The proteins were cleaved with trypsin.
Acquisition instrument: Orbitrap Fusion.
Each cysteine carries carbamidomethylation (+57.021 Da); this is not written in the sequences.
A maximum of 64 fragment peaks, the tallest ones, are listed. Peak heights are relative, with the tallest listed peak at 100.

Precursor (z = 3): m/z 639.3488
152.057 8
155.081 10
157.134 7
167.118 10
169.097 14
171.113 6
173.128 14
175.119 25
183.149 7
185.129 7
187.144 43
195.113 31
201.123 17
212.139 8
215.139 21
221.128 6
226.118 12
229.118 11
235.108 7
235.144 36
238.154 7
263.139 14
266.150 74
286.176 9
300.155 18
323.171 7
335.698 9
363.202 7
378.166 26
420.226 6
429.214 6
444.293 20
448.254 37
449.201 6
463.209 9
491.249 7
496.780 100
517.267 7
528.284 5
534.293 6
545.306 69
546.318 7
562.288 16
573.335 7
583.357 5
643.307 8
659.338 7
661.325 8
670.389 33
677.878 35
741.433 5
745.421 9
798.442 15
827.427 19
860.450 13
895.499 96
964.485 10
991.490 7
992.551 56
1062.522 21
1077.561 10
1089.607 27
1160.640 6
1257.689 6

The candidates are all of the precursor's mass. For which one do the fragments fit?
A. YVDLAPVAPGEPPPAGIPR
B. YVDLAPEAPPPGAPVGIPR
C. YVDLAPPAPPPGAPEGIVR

Answer: C
Totals of matched b and y ions: 8 for A, 8 for B and 21 for C.

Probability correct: 99%
Fragment ions:
* 155.081 = internal-PG
* 157.134 = internal-LA-CO
* 167.118 = internal-PP-CO
* 169.097 = internal-AP
* 171.113 = internal-GI
* 175.119 = y(1)
* 185.129 = internal-LA
* 195.113 = internal-PP
* 201.123 = internal-DL-CO
* 226.118 = internal-PGA
* 229.118 = internal-DL
* 235.144 = a(2)
* 263.139 = b(2)
* 266.150 = internal-APP
* 300.155 = internal-DLA
* 323.171 = internal-PPGA
* 335.698 = y(6)++
* 363.202 = internal-PPAP
* 378.166 = b(3)
* 420.226 = internal-PPPGA
* 444.293 = y(4)
* 448.254 = y(9)++
* 491.249 = b(4)
* 496.780 = y(10)++
* 534.293 = a(5)
* 545.306 = y(11)++
* 562.288 = b(5)
* 573.335 = y(5)
* 659.338 = b(6)
* 670.389 = y(6)
* 677.878 = y(14)++
* 798.442 = y(8)
* 827.427 = b(8)
* 895.499 = y(9)
* 992.551 = y(10)
* 1089.607 = y(11)
* 1160.640 = y(12)
* 1257.689 = y(13)